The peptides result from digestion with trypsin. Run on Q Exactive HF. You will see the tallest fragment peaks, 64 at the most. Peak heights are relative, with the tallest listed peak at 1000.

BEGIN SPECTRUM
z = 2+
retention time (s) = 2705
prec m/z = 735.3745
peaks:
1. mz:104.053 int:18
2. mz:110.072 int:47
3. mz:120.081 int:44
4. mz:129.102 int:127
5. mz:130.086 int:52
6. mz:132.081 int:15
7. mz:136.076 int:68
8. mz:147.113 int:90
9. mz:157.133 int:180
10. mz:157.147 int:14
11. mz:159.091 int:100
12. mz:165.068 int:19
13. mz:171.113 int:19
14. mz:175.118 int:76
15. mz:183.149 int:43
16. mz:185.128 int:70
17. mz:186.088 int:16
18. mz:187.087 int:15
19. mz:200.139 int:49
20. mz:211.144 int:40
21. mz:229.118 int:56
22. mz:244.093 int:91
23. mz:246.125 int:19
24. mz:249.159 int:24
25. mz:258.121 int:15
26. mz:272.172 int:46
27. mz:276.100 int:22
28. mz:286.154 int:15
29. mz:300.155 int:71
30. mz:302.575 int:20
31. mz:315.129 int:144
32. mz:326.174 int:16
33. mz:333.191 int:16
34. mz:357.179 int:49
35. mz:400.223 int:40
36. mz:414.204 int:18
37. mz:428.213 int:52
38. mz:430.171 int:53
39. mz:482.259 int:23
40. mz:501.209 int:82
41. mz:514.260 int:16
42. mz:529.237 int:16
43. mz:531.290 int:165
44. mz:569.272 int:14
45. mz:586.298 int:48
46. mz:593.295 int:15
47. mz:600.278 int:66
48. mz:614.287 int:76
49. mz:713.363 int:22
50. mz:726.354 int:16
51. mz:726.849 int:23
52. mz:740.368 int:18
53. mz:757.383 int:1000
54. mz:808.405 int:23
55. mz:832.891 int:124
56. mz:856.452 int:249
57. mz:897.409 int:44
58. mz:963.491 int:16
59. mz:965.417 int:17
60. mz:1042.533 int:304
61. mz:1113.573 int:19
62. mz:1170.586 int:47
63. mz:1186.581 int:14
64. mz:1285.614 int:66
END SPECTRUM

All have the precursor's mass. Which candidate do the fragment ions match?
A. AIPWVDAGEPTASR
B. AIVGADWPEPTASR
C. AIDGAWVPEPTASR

C - AIDGAWVPEPTASR.

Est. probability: 99%
Identified fragments: 157.133 a2 | 159.091 imm(W) | 175.118 y1 | 185.128 b2 | 229.118 internal-ID | 244.093 internal-DGA | 286.154 internal-WV | 300.155 b3 | 333.191 y3 | 357.179 b4 | 428.213 b5 | 430.171 internal-DGAW | 514.260 y5-NH3 | 531.290 y5 | 586.298 a6 | 614.287 b6 | 713.363 b7 | 726.849 prec-NH3²⁺ | 740.368 y7-NH3 | 757.383 y7 | 856.452 y8 | 1042.533 y9 | 1113.573 y10 | 1170.586 y11 | 1285.614 y12